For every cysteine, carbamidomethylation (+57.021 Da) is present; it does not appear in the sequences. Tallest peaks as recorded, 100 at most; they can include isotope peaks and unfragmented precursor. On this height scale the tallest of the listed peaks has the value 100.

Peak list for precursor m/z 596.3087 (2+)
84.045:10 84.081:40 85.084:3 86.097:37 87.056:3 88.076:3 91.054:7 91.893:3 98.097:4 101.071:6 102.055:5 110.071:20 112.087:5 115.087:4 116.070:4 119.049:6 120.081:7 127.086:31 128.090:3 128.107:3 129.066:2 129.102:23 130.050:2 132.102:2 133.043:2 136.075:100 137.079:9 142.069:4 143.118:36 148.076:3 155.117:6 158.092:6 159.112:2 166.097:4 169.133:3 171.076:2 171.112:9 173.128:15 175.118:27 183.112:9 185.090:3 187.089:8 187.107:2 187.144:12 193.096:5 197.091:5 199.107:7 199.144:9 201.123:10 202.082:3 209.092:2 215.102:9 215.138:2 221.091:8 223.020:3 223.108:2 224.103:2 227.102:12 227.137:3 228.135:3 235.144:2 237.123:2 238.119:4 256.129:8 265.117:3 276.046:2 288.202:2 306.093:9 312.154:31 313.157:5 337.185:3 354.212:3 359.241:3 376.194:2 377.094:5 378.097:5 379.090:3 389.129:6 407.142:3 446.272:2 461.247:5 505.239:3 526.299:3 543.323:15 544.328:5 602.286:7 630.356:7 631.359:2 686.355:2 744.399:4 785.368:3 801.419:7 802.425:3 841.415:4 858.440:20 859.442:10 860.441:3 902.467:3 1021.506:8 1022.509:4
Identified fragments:
* 175.118 = y1
* 288.202 = y2
* 359.241 = y3
* 446.272 = y4
* 543.323 = y5
* 630.356 = y6
* 744.399 = y7
* 801.419 = y8
* 858.440 = y9
* 1021.506 = y10
* 171.112 = b2
* 158.092 = y1-NH3
* 526.299 = y5-NH3
* 841.415 = y9-NH3
* 143.118 = a2
* 238.119 = internal-PSA-H2O
* 256.129 = internal-PSA
* 86.097 = immonium L/I
* 87.056 = immonium N
* 112.087 = immonium R-NH3
* 136.075 = immonium Y
* 137.079 = immonium Y M+1
* 544.328 = y5 M+1
* 631.359 = y6 M+1
* 802.425 = y8 M+1
* 859.442 = y9 M+1
* 860.441 = y9 M+2
* 1022.509 = y10 M+1
Candidate peptides:
1. AVYGGNSPSALR	99%
Mods: none | Formula: C51H82N16O17 | Precursor error: -1.3 ppm | Share of listed intensity explained: 43% | Bonds covered: 10 of 11 | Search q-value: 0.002 | Neutral mass: 1190.603 Da | Order not fixed by the main ion series: A1-V2

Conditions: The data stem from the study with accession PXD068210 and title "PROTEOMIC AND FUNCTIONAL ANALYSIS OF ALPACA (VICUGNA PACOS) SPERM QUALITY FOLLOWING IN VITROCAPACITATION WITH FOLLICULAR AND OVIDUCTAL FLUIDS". The sample was sourced from Vicugna pacos. The sample was digested using trypsin. These are HCD spectra acquired on Q Exactive.